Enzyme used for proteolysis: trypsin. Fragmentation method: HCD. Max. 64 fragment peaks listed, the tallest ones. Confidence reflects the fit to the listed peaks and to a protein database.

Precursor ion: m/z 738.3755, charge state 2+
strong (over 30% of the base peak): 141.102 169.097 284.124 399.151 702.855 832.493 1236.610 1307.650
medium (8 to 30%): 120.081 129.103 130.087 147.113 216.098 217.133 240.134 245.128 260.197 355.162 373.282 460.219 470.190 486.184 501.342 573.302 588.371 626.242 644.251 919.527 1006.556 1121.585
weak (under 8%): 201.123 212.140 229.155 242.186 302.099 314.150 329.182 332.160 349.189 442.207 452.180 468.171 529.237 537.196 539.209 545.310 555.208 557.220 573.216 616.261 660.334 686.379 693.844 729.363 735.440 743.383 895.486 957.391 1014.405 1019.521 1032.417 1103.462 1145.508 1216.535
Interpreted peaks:
147.113	y1
260.197	y2
373.282	y3
501.342	y4
588.371	y5
735.440	y6
832.493	y7
919.527	y8
1006.556	y9
1121.585	y10
1236.610	y11
1307.650	y12
702.855	y13²⁺
169.097	b2
240.134	b3
355.162	b4
470.190	b5
557.220	b6
644.251	b7
1103.462	b11
129.103	y1-H2O
130.087	y1-NH3
242.186	y2-H2O
693.844	y13-H2O²⁺
452.180	b5-H2O
539.209	b6-H2O
626.242	b7-H2O
957.391	b10-H2O
141.102	a2
212.140	a3
616.261	a7
729.363	prec-H2O²⁺
216.098	int(SQ)
217.133	int(PF-CO)
245.128	int(PF)
284.124	int(PAD)
302.099	int(ADD)
314.150	int(SPF-H2O)
329.182	int(SQI)
332.160	int(SPF)
399.151	int(PADD)
460.219	int(PFSQ)
486.184	int(PADDS)
573.216	int(PADDSS)
573.302	int(PFSQI)
120.081	imm. F
Possible peptides: {"APADDSSPFSQILK": 0.99}
Modified residues: none
Molecular formula: C65H102N16O23
Explained intensity: 92%
Bonds covered: 13 of 13
Neutral mass: 1474.736 Da
Residues whose order the peaks leave open: none